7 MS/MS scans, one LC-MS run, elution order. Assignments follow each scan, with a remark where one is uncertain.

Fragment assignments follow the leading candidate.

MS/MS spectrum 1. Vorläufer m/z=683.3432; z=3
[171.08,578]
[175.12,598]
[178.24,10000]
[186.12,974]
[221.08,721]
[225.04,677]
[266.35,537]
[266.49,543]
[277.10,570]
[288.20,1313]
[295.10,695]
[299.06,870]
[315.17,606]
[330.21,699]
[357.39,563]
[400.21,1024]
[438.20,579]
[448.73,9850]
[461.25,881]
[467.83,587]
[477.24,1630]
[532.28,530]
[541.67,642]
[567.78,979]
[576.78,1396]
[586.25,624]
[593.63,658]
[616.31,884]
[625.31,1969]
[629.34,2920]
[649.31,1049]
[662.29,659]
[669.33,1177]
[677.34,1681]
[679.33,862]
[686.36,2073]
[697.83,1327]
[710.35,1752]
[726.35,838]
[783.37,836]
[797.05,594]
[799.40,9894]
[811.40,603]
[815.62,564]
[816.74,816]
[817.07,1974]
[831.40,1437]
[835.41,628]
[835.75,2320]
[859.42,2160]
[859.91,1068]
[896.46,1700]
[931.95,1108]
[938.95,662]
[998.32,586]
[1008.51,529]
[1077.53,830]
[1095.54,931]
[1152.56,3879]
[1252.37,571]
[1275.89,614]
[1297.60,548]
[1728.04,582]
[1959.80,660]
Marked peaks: -
Potential peptides: no confident match

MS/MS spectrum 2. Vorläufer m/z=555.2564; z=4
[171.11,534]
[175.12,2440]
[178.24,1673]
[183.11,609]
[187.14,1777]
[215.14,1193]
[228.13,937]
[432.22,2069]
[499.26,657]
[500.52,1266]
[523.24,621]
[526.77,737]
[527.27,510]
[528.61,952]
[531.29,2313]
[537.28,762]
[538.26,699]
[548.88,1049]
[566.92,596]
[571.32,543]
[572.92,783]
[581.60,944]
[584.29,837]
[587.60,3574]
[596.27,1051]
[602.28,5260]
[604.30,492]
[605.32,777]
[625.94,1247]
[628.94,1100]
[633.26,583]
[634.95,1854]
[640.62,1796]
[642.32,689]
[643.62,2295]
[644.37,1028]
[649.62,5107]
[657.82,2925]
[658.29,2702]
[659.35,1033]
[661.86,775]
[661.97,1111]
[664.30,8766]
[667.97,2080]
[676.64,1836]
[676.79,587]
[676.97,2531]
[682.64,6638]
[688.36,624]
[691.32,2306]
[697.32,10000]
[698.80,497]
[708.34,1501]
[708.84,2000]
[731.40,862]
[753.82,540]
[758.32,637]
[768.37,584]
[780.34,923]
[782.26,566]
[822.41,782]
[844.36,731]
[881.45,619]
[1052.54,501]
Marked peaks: [(175.12, "y1+"), (228.13, "b3+"), (432.22, "y3+"), (523.24, "y17++++"), (531.29, "y4+"), (602.28, "y14+++"), (633.26, "b12-H2O++"), (640.62, "y15+++"), (642.32, "y5-NH3+"), (659.35, "y5+"), (664.30, "y16+++"), (697.32, "y17+++"), (698.80, "b13++"), (768.37, "b8-H2O+"), (780.34, "b14++"), (822.41, "y6+"), (844.36, "b15++")]
Potential peptides:
- GAVADTRDTEQTLYQVQER, carrying a calcium ion in place of two protons (+37.947 Da) at an undetermined site [0.90]
Protein match: Laminin subunit beta-2 (LAMB2, P55268)

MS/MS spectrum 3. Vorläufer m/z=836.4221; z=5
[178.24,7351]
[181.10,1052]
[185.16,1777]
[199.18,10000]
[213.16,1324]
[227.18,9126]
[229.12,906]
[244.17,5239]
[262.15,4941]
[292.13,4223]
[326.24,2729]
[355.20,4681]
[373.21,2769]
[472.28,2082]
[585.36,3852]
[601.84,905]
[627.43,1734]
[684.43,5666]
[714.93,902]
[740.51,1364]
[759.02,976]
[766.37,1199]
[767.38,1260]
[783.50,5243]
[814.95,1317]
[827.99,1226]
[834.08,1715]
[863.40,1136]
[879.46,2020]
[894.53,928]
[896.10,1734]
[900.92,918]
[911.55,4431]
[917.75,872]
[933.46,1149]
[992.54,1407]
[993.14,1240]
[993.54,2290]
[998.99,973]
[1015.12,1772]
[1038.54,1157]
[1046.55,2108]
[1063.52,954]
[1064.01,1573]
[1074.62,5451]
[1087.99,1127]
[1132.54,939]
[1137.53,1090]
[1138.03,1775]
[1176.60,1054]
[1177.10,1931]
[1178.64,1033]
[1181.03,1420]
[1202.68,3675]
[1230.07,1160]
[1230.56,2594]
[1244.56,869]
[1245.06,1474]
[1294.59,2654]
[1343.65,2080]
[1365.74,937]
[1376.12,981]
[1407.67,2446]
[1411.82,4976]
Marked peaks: [(185.16, "LV-CO internal"), (199.18, "a2+"), (213.16, "LV internal"), (227.18, "b2+"), (229.12, "LD internal"), (244.17, "y2+"), (292.13, "QY internal"), (326.24, "b3+"), (355.20, "y3-H2O+"), (373.21, "y3+"), (472.28, "y4+"), (585.36, "y5+"), (601.84, "y10++"), (684.43, "y6+"), (783.50, "y7+"), (894.53, "y8-NH3+"), (911.55, "y8+"), (1038.54, "b17++"), (1074.62, "y9+"), (1176.60, "b19++"), (1177.10, "b19++ isotope"), (1202.68, "y10+"), (1365.74, "y11+")]
Potential peptides:
- ILVLDDTN(+0.98)HERERLEQLFEM(+15.99)ADQYQYQVVLVEPK [0.55]
- ILVLDDTNHERERLEQ(+0.98)LFEM(+15.99)ADQYQYQVVLVEPK [0.15]
- ILVLDDTNHER(+0.98)ERLEQLFEM(+15.99)ADQYQYQVVLVEPK [0.15]
These differ only in where the modification sits.

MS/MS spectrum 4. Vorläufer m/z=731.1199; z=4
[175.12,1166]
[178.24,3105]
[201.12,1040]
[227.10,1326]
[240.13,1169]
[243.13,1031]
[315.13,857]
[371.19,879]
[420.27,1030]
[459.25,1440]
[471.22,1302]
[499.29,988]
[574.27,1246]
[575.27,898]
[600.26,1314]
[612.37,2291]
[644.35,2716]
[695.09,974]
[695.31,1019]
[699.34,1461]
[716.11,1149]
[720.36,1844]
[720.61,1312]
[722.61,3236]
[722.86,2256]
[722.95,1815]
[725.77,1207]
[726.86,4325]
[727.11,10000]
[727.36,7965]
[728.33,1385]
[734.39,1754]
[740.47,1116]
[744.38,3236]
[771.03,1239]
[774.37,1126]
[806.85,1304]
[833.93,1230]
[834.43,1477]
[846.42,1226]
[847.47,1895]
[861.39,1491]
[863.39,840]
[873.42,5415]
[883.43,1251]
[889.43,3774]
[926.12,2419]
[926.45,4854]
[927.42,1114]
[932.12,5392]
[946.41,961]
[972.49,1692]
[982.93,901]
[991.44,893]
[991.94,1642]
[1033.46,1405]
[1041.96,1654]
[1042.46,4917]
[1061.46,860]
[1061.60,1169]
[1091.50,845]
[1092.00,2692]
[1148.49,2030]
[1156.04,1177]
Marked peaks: [(240.13, "b2-NH3+"), (420.27, "b7++"), (499.29, "b4+"), (612.37, "b5+"), (726.86, "precursor-NH3++++"), (727.11, "precursor-NH3++++ isotope"), (727.36, "precursor-NH3++++ 2nd isotope"), (740.47, "b6+"), (774.37, "y6+"), (946.41, "y8+"), (982.93, "y17-NH3++"), (991.44, "y17++"), (991.94, "y17++ isotope"), (1033.46, "y18-NH3++"), (1041.96, "y18++"), (1091.50, "y19++")]
Potential peptides:
- KQEIIKVTEQLIEAISNGDFESYTK and a potassium ion in place of a proton (+37.956 Da), position not fixed by the fragments [0.40]

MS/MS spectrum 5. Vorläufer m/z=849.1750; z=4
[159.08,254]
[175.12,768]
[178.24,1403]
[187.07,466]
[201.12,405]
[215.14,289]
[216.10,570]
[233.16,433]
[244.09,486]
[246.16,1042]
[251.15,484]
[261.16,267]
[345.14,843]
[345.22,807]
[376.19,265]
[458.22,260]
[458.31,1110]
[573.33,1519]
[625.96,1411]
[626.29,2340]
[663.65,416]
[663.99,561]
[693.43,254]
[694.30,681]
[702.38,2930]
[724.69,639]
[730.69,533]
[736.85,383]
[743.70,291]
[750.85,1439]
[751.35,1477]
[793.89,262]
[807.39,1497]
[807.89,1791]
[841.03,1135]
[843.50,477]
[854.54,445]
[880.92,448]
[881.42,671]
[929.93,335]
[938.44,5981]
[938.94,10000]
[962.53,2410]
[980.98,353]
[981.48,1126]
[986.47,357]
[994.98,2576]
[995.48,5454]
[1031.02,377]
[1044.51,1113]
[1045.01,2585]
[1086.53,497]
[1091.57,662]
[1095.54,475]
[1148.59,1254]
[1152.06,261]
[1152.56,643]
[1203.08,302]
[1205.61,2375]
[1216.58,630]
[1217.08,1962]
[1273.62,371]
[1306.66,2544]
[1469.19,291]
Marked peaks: [(159.08, "TG internal"), (175.12, "y1+"), (187.07, "EG internal"), (201.12, "SI internal"), (216.10, "TGG internal"), (233.16, "IF-CO internal"), (244.09, "GGE internal"), (246.16, "y2+"), (251.15, "b2+"), (261.16, "IF internal"), (345.14, "TGGE internal"), (345.22, "y3+"), (376.19, "IFD internal"), (458.31, "y4+"), (573.33, "y5+"), (625.96, "b16+++"), (626.29, "b16+++ isotope"), (663.65, "b17+++"), (663.99, "b17+++ isotope"), (694.30, "b12++"), (702.38, "y6+"), (750.85, "b13++"), (751.35, "b13++ isotope"), (807.39, "b14++"), (807.89, "b14++ isotope"), (880.92, "b15++"), (881.42, "b15++ isotope"), (938.44, "b16++"), (938.94, "b16++ isotope"), (962.53, "y8+"), (994.98, "b17++"), (995.48, "b17++ isotope"), (1044.51, "b18++"), (1045.01, "b18++ isotope"), (1091.57, "y9+"), (1148.59, "y10+"), (1152.06, "b21++"), (1152.56, "b21++ isotope"), (1205.61, "y11+"), (1216.58, "b22++"), (1306.66, "y12+")]
Potential peptides:
- LHD(-18.01)SISEEGHHYLIFDLVTGGELFEDIVAR [0.45]
- LHDSIS(-18.01)EEGHHYLIFDLVTGGELFEDIVAR [0.15]
- LHDS(-18.01)ISEEGHHYLIFDLVTGGELFEDIVAR [0.15]
These differ only in where the modification sits.

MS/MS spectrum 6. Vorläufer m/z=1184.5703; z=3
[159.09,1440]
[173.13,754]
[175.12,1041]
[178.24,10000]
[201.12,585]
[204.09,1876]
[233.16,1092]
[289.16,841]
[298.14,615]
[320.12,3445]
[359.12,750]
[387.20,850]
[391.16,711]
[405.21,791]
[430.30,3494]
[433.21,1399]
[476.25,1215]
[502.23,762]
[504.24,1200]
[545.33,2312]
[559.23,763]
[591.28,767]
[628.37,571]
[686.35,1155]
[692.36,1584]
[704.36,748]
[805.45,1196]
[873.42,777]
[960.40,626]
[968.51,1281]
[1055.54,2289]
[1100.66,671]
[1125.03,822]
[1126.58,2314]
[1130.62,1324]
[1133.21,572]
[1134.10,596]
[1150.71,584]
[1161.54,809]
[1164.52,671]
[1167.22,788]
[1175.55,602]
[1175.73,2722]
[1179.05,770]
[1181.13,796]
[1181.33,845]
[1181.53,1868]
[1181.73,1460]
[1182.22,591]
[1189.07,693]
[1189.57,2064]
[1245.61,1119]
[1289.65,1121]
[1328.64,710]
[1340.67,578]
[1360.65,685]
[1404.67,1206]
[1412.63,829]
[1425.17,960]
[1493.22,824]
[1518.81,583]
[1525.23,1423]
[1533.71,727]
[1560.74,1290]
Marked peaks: [(320.12, "b3+"), (359.12, "END internal"), (405.21, "a4+"), (430.30, "y4+"), (433.21, "b4+"), (476.25, "y8-NH3++"), (504.24, "b5+"), (545.33, "y5+"), (591.28, "b6+"), (628.37, "y6-CH4SO+"), (686.35, "b7-H2O+"), (692.36, "y6+"), (704.36, "b7+"), (805.45, "y7+"), (968.51, "y8+"), (1055.54, "y9+"), (1125.03, "y20++"), (1126.58, "y10+"), (1175.55, "b11+"), (1189.07, "y21++"), (1245.61, "y22++"), (1289.65, "y11+"), (1340.67, "y12-CH4SO+"), (1404.67, "y12+"), (1533.71, "y13+")]
Potential peptides:
- GDFLASLENDIKPAFGTNQEDYASYIM(+15.99)N(+0.98)GIIK [0.99]
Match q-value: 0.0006 | Protein match: Vesicle-fusing ATPase (NSF, P46459)

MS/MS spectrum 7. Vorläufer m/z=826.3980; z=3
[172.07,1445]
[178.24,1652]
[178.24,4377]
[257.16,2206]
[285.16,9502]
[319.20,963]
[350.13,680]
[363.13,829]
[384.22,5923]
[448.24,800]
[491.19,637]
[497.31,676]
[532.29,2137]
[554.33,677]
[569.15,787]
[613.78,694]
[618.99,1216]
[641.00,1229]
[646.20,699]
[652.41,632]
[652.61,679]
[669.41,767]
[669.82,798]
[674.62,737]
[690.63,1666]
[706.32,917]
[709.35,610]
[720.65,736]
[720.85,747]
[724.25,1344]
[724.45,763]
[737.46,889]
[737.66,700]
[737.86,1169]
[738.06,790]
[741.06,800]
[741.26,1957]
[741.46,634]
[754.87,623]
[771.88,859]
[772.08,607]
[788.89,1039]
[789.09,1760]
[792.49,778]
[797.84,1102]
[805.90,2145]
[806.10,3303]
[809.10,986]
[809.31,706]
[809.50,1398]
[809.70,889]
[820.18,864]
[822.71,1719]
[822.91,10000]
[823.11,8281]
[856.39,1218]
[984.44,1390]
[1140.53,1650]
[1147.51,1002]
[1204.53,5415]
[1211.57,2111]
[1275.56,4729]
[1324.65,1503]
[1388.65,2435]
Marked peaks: [(172.07, "b2+"), (257.16, "a3+"), (285.16, "b3+"), (319.20, "y3+"), (350.13, "GYE internal"), (384.22, "b4+"), (448.24, "y4+"), (497.31, "b5+"), (554.33, "b6+"), (709.35, "y6+"), (856.39, "y7+"), (984.44, "y8+"), (1140.53, "y10-CH4SO+"), (1147.51, "y9+"), (1204.53, "y10+"), (1211.57, "y11-CH4SO+"), (1275.56, "y11+"), (1324.65, "y12-CH4SO+"), (1388.65, "y12+")]
Potential peptides:
- (+43.01)-GALVLGYEGWLAGYQM(+15.99)NFETAK [0.90]
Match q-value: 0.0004 | Protein match: Non-selective voltage-gated ion channel VDAC1 (VDAC1, P21796)

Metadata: The sample derives from Homo sapiens. For digestion, trypsin was used. The fragmentation method was HCD, and the measurements were made on Orbitrap Fusion Lumos.